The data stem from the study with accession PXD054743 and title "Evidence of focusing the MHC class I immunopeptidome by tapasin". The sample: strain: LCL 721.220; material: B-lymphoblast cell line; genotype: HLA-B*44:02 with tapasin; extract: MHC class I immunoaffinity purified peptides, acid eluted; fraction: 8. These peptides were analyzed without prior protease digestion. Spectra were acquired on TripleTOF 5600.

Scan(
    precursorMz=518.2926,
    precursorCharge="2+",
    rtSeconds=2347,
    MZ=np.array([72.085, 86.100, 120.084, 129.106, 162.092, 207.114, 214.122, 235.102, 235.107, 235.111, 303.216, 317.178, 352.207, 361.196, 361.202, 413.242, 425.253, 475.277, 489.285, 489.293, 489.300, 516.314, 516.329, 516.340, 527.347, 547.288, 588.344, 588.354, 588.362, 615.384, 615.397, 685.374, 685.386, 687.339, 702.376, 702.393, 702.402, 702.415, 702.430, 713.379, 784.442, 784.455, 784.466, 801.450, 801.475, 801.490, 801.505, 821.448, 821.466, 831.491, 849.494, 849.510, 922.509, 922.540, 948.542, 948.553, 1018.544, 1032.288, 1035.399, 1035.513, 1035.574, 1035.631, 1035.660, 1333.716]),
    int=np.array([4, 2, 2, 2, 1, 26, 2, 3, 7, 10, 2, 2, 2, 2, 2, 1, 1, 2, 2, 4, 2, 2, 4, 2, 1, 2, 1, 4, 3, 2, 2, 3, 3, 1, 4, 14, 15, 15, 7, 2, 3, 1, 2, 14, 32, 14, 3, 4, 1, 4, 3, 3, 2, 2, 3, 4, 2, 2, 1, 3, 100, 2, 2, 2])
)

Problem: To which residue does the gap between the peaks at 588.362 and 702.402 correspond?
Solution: That is a gap of 114.040, so it matches asparagine (N) (residue mass 114.043).

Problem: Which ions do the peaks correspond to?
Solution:
* 361.20 = y2 +RW
* 489.29 = y3 +K
* 588.36 = y4 +V
* 702.40 = y5 +N
* 801.48 = y6 +V
* 948.54 = y7 +F
* 235.11 = b2 +SF
* 547.29 = b5 +VNV
* 831.49 = b7 +KR
* 685.37 = y5-NH3
* 784.44 = y6-NH3
* 207.11 = a2
* 1035.57 = precursor

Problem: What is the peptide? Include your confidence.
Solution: SFVNVKRW
Confidence: 99%
Next best: n/a